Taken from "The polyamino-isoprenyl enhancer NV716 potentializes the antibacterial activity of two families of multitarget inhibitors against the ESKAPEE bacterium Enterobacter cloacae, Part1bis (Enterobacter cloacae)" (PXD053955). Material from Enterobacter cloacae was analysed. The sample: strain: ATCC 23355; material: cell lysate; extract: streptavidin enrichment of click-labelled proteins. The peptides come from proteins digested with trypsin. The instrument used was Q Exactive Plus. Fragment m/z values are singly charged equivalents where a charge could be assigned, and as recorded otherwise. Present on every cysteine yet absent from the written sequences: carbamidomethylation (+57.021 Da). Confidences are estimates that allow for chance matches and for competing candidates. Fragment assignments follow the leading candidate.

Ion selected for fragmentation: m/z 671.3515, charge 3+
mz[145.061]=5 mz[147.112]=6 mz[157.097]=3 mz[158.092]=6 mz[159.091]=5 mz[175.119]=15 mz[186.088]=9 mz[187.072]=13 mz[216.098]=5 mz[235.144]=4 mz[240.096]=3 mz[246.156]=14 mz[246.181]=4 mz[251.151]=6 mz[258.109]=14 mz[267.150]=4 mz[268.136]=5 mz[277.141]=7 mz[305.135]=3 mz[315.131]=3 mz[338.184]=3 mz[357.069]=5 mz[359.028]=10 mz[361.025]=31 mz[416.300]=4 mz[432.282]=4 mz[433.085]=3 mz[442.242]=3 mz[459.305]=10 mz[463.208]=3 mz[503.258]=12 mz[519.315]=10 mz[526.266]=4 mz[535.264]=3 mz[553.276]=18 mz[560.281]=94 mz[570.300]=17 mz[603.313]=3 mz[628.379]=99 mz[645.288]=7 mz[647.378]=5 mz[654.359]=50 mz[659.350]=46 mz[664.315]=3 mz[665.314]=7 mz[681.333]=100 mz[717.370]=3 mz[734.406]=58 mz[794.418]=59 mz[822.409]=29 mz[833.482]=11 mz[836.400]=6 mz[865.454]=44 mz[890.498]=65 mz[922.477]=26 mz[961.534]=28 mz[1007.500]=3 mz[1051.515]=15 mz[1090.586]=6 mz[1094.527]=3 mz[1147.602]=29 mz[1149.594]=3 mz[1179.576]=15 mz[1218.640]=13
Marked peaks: 147.112 -> y1; 246.181 -> y2; 432.282 -> y4; 519.315 -> y5; 647.378 -> y6; 734.406 -> y7; 833.482 -> y8; 890.498 -> y9; 961.534 -> y10; 1090.586 -> y11; 1147.602 -> y12; 1218.640 -> y13; 251.151 -> b2; 338.184 -> b3; 553.276 -> b5; 277.141 -> b5^2; 681.333 -> b6; 794.418 -> b7; 865.454 -> b8; 922.477 -> b9; 1051.515 -> b10; 526.266 -> b10^2; 1179.576 -> b12; 717.370 -> y7-17; 535.264 -> b5-18; 268.136 -> b5-18^2; 664.315 -> b6-17; 157.097 -> int. GV; 187.072 -> int. GE; 216.098 -> int. SQ; 240.096 -> int. AGE-18; 258.109 -> int. AGE; 315.131 -> int. GEAG
Matches:
1. HLSSQQLAGEAGVSQSSVVK (confident)
Modifications: none
Chemical formula: C84H142N26O31
Calculated mass: 2011.0334 Da
Error: -0.4 ppm
Intensity explained: 54%
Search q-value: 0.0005
Measured neutral mass: 2011.033 Da
Stretches of unproven order: H1-L2, S4-Q5, S17-V18